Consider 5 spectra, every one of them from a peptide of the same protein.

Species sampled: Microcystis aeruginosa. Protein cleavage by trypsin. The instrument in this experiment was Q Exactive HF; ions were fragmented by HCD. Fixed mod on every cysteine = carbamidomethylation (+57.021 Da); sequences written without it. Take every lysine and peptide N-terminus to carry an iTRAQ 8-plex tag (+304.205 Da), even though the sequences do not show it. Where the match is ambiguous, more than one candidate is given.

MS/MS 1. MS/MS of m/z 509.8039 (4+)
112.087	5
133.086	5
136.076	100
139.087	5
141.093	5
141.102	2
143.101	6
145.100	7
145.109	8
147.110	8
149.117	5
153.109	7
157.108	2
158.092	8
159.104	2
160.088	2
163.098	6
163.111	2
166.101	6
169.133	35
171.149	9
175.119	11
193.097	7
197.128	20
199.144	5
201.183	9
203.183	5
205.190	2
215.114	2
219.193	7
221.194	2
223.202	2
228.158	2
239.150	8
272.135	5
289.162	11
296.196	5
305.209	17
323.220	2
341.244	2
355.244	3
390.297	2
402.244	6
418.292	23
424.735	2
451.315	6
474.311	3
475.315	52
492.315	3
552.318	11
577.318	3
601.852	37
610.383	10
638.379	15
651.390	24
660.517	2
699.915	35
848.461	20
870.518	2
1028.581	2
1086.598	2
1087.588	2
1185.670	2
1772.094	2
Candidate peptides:
1. IGYPVVVRPSYVLGGR | high
Ions assigned: 112.087 -> immonium R-NH3, 136.076 -> immonium Y, 157.108 -> y1-H2O, 158.092 -> y1-NH3, 169.133 -> internal PV-CO, 171.149 -> internal VV-CO, 175.119 -> y1, 197.128 -> internal PV, 199.144 -> internal VV, 215.114 -> y2-NH3, 272.135 -> y3-NH3, 289.162 -> y3, 296.196 -> internal PVV, 355.244 -> internal VVR, 390.297 -> a1, 402.244 -> y4, 418.292 -> b1, 424.735 -> y8 2+, 475.315 -> b2, 552.318 -> y10 2+, 601.852 -> y11 2+, 610.383 -> a3, 638.379 -> b3, 651.390 -> y12 2+, 699.915 -> y13 2+, 848.461 -> y8, 1086.598 -> y10-NH3, 1185.670 -> y11-NH3

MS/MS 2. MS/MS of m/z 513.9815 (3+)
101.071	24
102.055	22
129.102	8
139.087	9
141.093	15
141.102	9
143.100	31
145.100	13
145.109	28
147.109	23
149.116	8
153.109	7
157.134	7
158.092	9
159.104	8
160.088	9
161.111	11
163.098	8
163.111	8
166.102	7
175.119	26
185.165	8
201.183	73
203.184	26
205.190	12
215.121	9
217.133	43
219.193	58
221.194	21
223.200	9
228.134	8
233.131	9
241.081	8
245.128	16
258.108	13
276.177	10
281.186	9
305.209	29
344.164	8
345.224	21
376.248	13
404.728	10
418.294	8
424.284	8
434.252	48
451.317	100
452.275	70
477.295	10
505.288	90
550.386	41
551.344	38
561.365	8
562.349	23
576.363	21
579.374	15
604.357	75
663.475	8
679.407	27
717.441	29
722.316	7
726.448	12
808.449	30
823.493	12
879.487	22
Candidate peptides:
1. EAVLPFQK | high
Ions assigned: 101.071 -> immonium Q, 102.055 -> immonium E, 305.209 -> whole tag, 434.252 -> b1, 451.317 -> y1, 477.295 -> a2, 505.288 -> b2, 561.365 -> y2-H2O, 562.349 -> y2-NH3, 576.363 -> a3, 579.374 -> y2, 604.357 -> b3, 717.441 -> b4, 726.448 -> y3, 823.493 -> y4

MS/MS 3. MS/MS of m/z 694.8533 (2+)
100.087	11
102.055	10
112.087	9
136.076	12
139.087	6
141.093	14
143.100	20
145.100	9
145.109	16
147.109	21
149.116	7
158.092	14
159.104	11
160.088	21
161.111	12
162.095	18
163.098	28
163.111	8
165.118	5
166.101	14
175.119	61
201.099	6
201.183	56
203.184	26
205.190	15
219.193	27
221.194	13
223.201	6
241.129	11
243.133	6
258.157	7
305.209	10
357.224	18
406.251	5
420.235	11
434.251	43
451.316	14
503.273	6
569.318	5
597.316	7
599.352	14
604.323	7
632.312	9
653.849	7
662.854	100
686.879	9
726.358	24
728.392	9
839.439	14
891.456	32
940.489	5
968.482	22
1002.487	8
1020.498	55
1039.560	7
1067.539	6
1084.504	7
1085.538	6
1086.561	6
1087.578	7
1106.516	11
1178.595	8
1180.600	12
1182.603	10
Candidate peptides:
1. EYELEVM(ox)R | high
Ions assigned: 102.055 -> immonium E, 112.087 -> immonium R-NH3, 136.076 -> immonium Y, 158.092 -> y1-NH3, 175.119 -> y1, 258.157 -> y2-CH4SO, 305.209 -> whole tag, 357.224 -> y3-CH4SO, 434.251 -> b1, 569.318 -> a2, 597.316 -> b2, 662.854 -> precursor-CH4SO 2+, 726.358 -> b3, 728.392 -> y6-CH4SO, 839.439 -> b4, 891.456 -> y7-CH4SO, 940.489 -> a5, 968.482 -> b5, 1039.560 -> a6, 1067.539 -> b6

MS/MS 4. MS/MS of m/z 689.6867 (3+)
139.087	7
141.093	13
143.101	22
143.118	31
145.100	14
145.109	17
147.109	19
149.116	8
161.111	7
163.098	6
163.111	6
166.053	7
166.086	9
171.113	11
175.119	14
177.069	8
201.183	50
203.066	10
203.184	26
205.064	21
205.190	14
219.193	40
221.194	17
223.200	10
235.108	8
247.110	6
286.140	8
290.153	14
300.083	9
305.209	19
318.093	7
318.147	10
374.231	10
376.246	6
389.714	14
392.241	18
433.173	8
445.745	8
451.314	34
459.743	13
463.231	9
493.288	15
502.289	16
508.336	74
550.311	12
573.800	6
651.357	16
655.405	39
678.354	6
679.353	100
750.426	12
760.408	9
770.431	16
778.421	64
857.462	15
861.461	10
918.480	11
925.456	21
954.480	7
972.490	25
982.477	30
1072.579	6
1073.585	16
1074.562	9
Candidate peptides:
1. STGEVM(ox)GIDSDFGK | high
Ions assigned: 143.118 -> internal GI-CO, 171.113 -> internal GI, 177.069 -> internal M(ox)G-CO, 203.066 -> internal DS, 205.064 -> internal M(ox)G, 247.110 -> internal VM(ox), 286.140 -> internal GEV, 300.083 -> internal DSD-H2O, 305.209 -> whole tag, 318.093 -> internal DSD, 318.147 -> internal M(ox)GI, 392.241 -> b1, 433.173 -> internal GEVM(ox), 451.314 -> y1, 493.288 -> b2, 508.336 -> y2, 550.311 -> b3, 651.357 -> a4, 655.405 -> y3, 679.353 -> b4, 750.426 -> a5, 760.408 -> b5-H2O, 770.431 -> y4, 778.421 -> b5, 857.462 -> y5, 861.461 -> b6-CH4SO, 918.480 -> b7-CH4SO, 925.456 -> b6, 954.480 -> y6-H2O, 972.490 -> y6, 982.477 -> b7

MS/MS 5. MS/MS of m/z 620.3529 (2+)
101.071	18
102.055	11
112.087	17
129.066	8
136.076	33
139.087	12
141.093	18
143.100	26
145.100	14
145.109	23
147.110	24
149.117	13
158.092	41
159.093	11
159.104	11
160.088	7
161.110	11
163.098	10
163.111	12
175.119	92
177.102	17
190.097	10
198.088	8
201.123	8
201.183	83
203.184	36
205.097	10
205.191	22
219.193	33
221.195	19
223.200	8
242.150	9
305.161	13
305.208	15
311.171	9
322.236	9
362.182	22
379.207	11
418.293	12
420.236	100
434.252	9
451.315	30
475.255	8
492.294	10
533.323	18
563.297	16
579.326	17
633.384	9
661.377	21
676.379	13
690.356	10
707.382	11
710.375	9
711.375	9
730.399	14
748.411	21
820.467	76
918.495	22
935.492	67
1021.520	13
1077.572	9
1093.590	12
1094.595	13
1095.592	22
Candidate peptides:
1. DLQSLGFR | high
Ions assigned: 101.071 -> immonium Q, 112.087 -> immonium R-NH3, 158.092 -> y1-NH3, 175.119 -> y1, 305.161 -> y2-NH3, 362.182 -> y3-NH3, 379.207 -> y3, 420.236 -> b1, 492.294 -> y4, 533.323 -> b2, 579.326 -> y5, 633.384 -> a3, 661.377 -> b3, 690.356 -> y6-NH3, 707.382 -> y6, 730.399 -> b4-H2O, 748.411 -> b4, 820.467 -> y7

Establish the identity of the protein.
Carbamoyl phosphate synthase large chain (pyrA, B0JWX7).

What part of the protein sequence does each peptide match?
EYELEVMR (216-223), IGYPVVVRPSYVLGGR (715-730), EAVLPFQK (900-907), STGEVMGIDSDFGK (921-934), DLQSLGFR (971-978).

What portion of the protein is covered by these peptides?
54 out of 1081 residues (5%).